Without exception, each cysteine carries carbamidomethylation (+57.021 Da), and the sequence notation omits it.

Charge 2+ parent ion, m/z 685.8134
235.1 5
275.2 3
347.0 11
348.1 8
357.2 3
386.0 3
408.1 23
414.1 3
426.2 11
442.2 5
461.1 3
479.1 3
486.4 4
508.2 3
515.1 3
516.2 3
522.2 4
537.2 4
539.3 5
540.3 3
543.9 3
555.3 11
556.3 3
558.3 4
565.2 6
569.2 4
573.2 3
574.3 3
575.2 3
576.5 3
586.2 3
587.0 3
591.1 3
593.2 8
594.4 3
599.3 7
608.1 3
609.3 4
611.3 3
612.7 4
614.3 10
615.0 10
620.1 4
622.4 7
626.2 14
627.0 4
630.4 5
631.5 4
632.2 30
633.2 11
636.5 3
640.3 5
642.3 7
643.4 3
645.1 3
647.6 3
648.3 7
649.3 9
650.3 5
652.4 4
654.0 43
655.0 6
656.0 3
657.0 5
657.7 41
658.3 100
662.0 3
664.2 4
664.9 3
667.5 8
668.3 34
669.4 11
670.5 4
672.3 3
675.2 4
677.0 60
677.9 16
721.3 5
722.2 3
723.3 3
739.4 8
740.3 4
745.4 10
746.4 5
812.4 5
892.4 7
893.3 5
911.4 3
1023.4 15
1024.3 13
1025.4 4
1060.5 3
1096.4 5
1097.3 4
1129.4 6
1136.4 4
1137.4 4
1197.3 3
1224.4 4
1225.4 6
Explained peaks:
| m/z | ion |
|---|---|
| 235.1 | b2 |
| 275.2 | y2 |
| 348.1 | b3 |
| 461.1 | b4-H2O |
| 479.1 | b4 |
| 608.1 | b5-H2O |
| 614.3 | y5-H2O |
| 626.2 | b5 |
| 627.0 | b5+i |
| 632.2 | y5 |
| 633.2 | y5+i |
| 677.0 | precursor-H2O²⁺ |
| 721.3 | b6-H2O |
| 722.2 | b6-H2O+i |
| 739.4 | b6 |
| 740.3 | b6+i |
| 745.4 | y6 |
| 746.4 | y6+i |
| 892.4 | y7 |
| 1023.4 | y8 |
| 1096.4 | b9 |
| 1097.3 | b9+i |
| 1136.4 | y9 |
| 1224.4 | b10 |
Peptide call: M[Oxidation]SIMM[Oxidation]LPMEQK (confidence 98%)
Molecular formula: C56H99N13O18S4
Precursor error: +0.6 ppm
Explained intensity: 28%
Bond coverage: 7 of 10
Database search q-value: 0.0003
Precursor neutral mass: 1369.612 Da
Residues the ladder does not order: M1-S2, P7-E9

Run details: Experimental condition: run type: standard; material: synthetic tryptic peptide pool. Instrument: Orbitrap Fusion ETD, CID. Fragment masses are of low resolution, good to about 0.5 m/z. Source: synthetic peptides.